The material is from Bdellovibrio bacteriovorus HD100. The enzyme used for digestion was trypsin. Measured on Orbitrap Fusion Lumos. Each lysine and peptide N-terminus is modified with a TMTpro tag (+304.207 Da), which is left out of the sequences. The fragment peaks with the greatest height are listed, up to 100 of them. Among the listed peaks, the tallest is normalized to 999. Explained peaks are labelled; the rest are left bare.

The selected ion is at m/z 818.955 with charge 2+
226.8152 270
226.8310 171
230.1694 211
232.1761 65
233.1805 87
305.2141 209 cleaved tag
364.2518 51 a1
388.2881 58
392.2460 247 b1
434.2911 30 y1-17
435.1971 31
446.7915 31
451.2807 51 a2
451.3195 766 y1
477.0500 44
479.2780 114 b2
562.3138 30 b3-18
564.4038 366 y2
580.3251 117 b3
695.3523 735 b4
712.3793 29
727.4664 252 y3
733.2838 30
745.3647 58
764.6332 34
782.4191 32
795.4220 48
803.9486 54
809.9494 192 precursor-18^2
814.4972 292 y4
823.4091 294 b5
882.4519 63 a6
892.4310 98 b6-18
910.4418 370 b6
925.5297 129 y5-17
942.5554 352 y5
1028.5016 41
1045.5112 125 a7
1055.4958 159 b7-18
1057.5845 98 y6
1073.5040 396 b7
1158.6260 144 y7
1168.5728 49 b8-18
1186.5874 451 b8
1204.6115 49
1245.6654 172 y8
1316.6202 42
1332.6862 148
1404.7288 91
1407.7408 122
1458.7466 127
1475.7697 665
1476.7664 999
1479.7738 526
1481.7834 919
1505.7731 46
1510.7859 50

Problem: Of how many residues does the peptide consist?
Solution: It has 9 residues.

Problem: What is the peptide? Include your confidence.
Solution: SSTDQSYLK
Estimated confidence: 99%

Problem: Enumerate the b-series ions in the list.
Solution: b1, b2, b3, b4, b5, b6, b7 and b8.

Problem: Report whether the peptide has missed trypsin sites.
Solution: Missed sites: 0.